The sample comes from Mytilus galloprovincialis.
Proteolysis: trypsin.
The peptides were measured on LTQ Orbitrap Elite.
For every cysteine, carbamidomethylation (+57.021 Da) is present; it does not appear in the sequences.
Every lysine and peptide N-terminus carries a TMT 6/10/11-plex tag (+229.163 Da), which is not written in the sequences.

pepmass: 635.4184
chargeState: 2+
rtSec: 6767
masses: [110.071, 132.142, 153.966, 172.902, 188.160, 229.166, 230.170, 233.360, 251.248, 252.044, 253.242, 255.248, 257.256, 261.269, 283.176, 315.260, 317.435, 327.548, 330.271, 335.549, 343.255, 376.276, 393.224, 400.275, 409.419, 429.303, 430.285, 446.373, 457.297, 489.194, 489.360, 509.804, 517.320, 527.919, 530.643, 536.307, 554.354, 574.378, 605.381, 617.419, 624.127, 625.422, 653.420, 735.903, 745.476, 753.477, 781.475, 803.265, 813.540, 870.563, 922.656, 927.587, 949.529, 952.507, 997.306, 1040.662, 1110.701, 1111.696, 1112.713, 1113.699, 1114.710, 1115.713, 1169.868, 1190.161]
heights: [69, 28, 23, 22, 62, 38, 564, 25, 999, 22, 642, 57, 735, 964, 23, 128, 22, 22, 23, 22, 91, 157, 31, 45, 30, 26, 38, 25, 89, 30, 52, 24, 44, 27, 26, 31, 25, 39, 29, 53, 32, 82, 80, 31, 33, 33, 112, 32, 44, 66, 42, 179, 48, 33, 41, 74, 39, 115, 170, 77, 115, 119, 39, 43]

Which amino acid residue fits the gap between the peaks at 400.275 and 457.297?
gap=57.022; residue=glycine (G); residue mass=57.021

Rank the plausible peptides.
LGGPVQLK [99%]

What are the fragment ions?
tag ion 230.17; a1+ 315.26; b1+ 343.26; y1+ 376.28; b2+ 400.28; a3+ 429.30; b3+ 457.30; y2+ 489.36; b4+ 554.35; y3+ 617.42; a5+ 625.42; b5+ 653.42; a6+ 753.48; b6+ 781.48; y5+ 813.54; y6+ 870.56; y7+ 927.59

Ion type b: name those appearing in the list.
b1, b2, b3, b4, b5 and b6.